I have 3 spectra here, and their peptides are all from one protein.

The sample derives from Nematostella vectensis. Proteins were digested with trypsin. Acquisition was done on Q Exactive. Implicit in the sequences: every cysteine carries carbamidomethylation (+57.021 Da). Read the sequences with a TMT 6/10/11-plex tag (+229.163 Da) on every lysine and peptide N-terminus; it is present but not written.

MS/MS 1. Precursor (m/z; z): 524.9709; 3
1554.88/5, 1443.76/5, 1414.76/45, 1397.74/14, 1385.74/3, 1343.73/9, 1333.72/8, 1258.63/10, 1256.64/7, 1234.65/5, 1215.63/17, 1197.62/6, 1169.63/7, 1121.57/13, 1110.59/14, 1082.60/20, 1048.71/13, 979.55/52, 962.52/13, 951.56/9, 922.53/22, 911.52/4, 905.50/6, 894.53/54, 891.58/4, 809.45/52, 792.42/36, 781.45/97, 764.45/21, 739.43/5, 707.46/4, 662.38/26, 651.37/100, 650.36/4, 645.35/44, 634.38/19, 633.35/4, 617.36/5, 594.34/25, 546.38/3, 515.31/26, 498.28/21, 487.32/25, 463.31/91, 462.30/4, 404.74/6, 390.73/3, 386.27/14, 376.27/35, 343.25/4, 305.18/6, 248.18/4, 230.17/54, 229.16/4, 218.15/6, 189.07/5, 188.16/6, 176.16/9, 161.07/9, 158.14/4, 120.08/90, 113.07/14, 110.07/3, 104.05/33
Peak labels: y1 +K = 376.27, y2 +S = 463.31, y3 +M = 594.34, y4 +G = 651.37, y5 +L = 764.45, y6 +F = 911.52, b1 +R = 386.27, b2 +E = 515.31, b3 +F = 662.38, b4 +F = 809.45, b5 +L = 922.53, b6 +G = 979.55, b7 +M = 1110.59, b8 +S = 1197.62, y4-H2O = 633.35, b2-NH3 = 498.28, b3-NH3 = 645.35, b4-NH3 = 792.42, b5-NH3 = 905.50, b6-NH3 = 962.52, a2 = 487.32, a3 = 634.38, a4 = 781.45, a5 = 894.53, a6 = 951.56, a7 = 1082.60, a8 = 1169.63, int. GM-CO = 161.07, int. GM = 189.07, imm(M) = 104.05, imm(F) = 120.08, whole tag = 230.17
Ranking:
1) REFFLGMSK (0.99)

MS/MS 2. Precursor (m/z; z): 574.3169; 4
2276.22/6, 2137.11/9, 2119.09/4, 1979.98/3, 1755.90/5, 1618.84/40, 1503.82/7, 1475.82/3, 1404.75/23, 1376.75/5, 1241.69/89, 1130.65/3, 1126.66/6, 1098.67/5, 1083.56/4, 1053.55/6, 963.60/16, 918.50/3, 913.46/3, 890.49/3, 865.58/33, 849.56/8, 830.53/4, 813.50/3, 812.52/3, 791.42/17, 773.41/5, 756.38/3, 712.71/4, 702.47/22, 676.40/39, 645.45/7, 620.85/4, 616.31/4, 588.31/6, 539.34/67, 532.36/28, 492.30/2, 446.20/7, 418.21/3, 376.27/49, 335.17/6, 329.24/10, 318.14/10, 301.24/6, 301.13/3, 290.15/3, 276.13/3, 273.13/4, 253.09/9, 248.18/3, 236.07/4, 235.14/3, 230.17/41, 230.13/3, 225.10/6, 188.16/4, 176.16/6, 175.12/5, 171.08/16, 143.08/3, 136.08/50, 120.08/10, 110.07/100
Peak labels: y1 +K = 376.27, y2 +Y = 539.34, y3 +H = 676.40, y4 +D = 791.42, y5 +V = 890.49, y6 +Y = 1053.55, b1 +V = 329.24, b2 +Y = 492.30, b3 +K = 849.56, b4 +N = 963.60, b5 +Y = 1126.66, b6 +D = 1241.69, b7 +Y = 1404.75, b8 +V = 1503.82, b9 +D = 1618.84, b10 +H = 1755.90, y4-H2O = 773.41, a1 = 301.24, a5 = 1098.67, a7 = 1376.75, a8 = 1475.82, int. DH-CO = 225.10, int. DH = 253.09, int. HY-CO = 273.13, int. HY = 301.13, imm(H) = 110.07, imm(Y) = 136.08, whole tag = 230.17
Ranking:
1) VYKNYDYVDHYK (0.99)

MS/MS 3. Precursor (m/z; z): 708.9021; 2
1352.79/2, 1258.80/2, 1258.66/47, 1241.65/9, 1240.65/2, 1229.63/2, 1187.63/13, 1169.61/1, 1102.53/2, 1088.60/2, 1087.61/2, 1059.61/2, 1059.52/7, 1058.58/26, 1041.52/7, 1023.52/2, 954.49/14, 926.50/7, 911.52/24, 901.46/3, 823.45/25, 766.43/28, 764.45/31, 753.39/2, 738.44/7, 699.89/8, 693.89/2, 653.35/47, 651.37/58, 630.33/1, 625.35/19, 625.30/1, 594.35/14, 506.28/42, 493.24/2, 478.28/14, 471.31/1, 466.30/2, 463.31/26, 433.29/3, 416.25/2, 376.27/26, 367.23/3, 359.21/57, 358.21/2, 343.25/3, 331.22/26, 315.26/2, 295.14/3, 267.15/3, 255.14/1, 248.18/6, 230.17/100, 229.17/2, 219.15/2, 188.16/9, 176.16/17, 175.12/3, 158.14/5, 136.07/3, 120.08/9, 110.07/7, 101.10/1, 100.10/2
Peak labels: y1 +K = 376.27, y2 +S = 463.31, y3 +M = 594.35, y4 +G = 651.37, y5 +L = 764.45, y6 +F = 911.52, y7 +F = 1058.58, b1 +E = 359.21, b2 +F = 506.28, b3 +F = 653.35, b4 +L = 766.43, b5 +G = 823.45, b6 +M = 954.49, b7 +S = 1041.52, b7-H2O = 1023.52, a1 = 331.22, a2 = 478.28, a3 = 625.35, a4 = 738.44, a6 = 926.50, prec-H2O++ = 699.89, int. FF-CO = 267.15, int. FF = 295.14, imm(F) = 120.08, whole tag = 230.17
Ranking:
1) EFFLGMSK (0.99)

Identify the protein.
Uncharacterized protein (NEMVEDRAFT_v1g238064, A7RGF1).

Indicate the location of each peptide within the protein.
REFFLGMSK (199-207), EFFLGMSK (200-207), VYKNYDYVDHYK (311-322).

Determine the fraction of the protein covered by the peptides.
4%, that is 21 of 529 residues.